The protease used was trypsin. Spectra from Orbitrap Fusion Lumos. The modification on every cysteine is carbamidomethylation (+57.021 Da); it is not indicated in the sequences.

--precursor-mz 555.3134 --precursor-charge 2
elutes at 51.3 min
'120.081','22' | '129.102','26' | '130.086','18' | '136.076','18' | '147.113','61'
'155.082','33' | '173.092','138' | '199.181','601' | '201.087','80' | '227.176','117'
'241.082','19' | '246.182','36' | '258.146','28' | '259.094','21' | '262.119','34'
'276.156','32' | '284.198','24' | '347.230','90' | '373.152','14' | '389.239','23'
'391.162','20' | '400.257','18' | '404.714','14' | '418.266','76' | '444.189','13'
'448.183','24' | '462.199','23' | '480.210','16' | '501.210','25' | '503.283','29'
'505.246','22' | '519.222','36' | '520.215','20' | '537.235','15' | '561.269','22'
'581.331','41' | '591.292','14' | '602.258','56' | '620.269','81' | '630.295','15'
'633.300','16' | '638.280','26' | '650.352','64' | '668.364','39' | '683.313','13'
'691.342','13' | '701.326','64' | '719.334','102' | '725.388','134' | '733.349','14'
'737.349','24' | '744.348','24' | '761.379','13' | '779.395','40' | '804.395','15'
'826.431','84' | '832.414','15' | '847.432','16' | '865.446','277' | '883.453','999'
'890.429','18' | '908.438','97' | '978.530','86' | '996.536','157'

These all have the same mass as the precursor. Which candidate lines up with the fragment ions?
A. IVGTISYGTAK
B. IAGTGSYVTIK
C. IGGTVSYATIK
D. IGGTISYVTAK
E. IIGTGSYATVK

E. Number of matched b and y ions: 2 for A, 2 for B, 2 for C, 5 for D and 12 for E.

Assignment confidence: 0.99
Interpreted peaks:
y1	147.113
y2	246.182
y3	347.230
y4	418.266
y5	581.331
y6	668.364
y7	725.388
y8	826.431
y9	883.453
y10	996.536
b2	227.176
b3	284.198
y1-18	129.102
y1-17	130.086
y4-18	400.257
y6-18	650.352
y8-18^2+	404.714
y9-18	865.446
y10-18	978.530
a2	199.181
internal-AT-18	155.082
internal-AT	173.092
Y immonium	136.076
Probable second peptide in the scan: AEEEFNIEK, charge 2, m/z 554.76; its peaks: b2 201.087, y2 276.156, y3 389.239, y4 503.283, y6 779.395, y7 908.438